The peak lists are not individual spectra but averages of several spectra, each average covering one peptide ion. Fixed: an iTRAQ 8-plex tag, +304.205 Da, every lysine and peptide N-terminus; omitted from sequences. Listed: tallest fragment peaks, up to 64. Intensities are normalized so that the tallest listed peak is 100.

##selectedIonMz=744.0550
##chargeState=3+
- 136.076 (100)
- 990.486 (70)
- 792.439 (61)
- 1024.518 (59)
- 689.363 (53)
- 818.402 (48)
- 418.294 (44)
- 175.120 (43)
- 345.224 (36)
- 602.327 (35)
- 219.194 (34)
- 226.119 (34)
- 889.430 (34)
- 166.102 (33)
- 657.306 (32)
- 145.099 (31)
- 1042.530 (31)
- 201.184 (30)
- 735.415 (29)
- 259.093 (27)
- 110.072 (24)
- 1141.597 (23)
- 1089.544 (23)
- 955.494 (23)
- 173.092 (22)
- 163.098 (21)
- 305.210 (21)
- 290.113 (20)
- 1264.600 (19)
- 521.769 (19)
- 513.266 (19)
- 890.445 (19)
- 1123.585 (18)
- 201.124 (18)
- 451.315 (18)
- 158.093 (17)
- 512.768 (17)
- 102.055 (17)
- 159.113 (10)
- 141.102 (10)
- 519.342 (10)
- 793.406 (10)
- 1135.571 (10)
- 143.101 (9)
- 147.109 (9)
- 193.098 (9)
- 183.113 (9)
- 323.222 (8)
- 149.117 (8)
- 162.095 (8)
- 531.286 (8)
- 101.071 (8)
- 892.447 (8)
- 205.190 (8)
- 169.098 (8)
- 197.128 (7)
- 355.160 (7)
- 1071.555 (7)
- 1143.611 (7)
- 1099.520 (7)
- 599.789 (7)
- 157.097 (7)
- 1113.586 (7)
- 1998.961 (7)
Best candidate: LTSEGYSVVTAESGAEGLR (99%)
Elemental formula: C88[13C]7H156N25[15N]O35 | Explained intensity: 63%
Explained peaks: y1 175.120; y3 345.224; y6 602.327; y7 689.363; y8 818.402; y9 889.430; y10 990.486; y11 1089.544; b1 418.294; b2 519.342; b4 735.415; b5 792.439; b6 955.494; b7 1042.530; b8 1141.597; y1-NH3 158.093; y11-H2O 1071.555; b7-H2O 1024.518; b8-H2O 1123.585; internal TA-CO 145.099; internal TA 173.092; internal VT-H2O 183.113; internal VT 201.124; imm(E) 102.055; imm(Y) 136.076; intact tag 305.210; y9 isotope 890.445

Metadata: Sampled organism(s): Escherichia coli. Fragment ions were generated by HCD.